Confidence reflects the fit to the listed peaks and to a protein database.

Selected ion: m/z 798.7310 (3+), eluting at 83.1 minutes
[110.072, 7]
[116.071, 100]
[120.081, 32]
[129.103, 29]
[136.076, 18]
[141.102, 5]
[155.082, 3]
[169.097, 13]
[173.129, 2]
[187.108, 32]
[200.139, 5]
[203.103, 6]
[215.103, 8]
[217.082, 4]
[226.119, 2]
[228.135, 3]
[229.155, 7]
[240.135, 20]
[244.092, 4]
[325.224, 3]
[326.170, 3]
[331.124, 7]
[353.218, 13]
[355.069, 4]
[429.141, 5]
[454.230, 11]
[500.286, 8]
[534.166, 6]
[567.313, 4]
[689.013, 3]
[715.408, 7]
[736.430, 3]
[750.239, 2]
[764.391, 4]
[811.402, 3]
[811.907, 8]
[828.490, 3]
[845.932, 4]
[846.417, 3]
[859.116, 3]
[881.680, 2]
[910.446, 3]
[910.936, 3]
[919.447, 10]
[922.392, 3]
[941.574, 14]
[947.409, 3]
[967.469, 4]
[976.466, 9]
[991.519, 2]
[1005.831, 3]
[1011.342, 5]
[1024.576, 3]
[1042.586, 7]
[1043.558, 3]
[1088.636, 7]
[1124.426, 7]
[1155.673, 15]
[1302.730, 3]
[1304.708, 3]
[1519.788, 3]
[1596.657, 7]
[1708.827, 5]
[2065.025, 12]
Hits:
#1 DVPAALFSKLLFTDDSDSENLP, 0.90
Modifications: none | Molecular formula: C107H164N24O38 | Matched intensity: 59% | Protein: Peptide YY (Pyy, Q9EPS2) | Position in protein: 68-89 | Organism: Mus musculus
Marked peaks:
116.07: y1
120.08: immonium F
187.11: a2
240.14: internal PAA
1155.67: b11
169.10: internal PA
353.22: internal PAAL
2065.03: y19-H2O
454.23: b5
215.10: b2
500.29: internal PAALF
331.12: internal SEN
1042.59: b10
229.16: y2
141.10: internal PA-CO
200.14: internal NL-CO
244.09: internal EN
217.08: internal TD
567.31: b6
1302.73: b12
228.14: internal NL
326.17: y3-NH3
1024.58: b10-H2O

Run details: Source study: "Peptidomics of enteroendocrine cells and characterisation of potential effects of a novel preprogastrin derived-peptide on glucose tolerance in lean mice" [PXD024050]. The origin of the sample is Mus musculus. Digest: trypsin. Instrument of acquisition: Q Exactive.